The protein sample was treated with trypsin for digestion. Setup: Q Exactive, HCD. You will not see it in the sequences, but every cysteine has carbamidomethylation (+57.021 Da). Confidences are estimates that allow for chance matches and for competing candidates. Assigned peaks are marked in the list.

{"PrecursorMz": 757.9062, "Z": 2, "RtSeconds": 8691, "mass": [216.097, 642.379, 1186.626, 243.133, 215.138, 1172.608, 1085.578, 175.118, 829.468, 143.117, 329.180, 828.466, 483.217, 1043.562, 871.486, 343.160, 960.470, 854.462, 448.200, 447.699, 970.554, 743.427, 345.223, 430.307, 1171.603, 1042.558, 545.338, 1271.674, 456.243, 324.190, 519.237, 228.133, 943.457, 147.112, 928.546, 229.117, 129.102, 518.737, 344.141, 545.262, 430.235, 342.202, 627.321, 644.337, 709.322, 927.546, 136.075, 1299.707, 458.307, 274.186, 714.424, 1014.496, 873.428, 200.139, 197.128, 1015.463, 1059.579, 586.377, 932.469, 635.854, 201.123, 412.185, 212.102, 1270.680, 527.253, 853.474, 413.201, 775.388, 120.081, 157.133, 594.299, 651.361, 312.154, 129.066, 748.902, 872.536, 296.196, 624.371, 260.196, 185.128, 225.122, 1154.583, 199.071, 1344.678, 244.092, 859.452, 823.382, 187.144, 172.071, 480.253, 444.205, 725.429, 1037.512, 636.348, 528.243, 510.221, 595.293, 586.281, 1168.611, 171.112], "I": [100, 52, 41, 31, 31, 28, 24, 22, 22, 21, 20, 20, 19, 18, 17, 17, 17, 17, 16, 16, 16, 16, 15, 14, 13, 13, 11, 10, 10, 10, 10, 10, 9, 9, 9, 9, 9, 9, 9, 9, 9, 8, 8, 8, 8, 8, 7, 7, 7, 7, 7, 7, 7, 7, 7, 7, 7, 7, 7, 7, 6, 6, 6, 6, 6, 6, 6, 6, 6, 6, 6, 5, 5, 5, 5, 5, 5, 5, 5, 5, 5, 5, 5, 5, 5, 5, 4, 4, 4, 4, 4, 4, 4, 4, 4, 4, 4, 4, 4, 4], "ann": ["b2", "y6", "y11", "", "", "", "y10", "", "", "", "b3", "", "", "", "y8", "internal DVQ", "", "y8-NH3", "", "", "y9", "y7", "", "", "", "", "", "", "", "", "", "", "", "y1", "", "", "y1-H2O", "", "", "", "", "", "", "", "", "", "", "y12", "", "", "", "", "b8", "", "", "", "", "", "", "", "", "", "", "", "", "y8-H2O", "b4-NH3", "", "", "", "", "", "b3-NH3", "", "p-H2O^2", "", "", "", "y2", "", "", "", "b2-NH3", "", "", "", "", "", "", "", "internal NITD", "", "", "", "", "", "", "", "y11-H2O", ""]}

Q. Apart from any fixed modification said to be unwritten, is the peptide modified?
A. Modified: yes (deamidation on N10).

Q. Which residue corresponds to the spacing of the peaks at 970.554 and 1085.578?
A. Peak-to-peak difference 115.024; matches aspartate (D), residue mass 115.027.

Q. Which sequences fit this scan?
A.
  TNITDVQTPN[Deamidated]GLLK [98%]

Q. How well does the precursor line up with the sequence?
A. The m/z should be 757.9067 in theory, so the error is -0.6 ppm.

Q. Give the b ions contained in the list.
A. b2, b3 and b8.